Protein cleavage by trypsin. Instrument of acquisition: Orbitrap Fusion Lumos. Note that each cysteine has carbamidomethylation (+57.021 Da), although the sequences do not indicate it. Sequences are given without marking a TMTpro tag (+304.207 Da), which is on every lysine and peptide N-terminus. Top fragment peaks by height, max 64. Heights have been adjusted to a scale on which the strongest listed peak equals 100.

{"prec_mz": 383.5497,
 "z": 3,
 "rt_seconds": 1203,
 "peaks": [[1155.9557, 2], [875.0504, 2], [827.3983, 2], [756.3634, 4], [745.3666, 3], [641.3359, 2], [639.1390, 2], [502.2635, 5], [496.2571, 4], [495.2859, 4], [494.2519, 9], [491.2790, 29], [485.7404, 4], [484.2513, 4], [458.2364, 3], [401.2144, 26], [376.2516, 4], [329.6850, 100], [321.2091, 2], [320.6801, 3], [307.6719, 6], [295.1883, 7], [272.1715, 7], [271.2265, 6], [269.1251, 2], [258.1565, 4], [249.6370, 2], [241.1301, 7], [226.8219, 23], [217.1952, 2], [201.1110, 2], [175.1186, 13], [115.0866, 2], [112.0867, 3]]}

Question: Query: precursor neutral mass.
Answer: Result 1147.627 Da; calc: (m/z − 1.00728) × 3.

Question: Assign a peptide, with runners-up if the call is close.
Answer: ADTRPER
Conf.: 0.85

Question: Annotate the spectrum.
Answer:
175.1186  y1
401.2144  y3
201.1110  y3++
329.6850  y5++
376.2516  b1
491.2790  b2
641.3359  y5-NH3
320.6801  y5-H2O++
756.3634  y6-NH3
258.1565  internal TR
484.2513  internal TRPE
112.0867  immonium R-NH3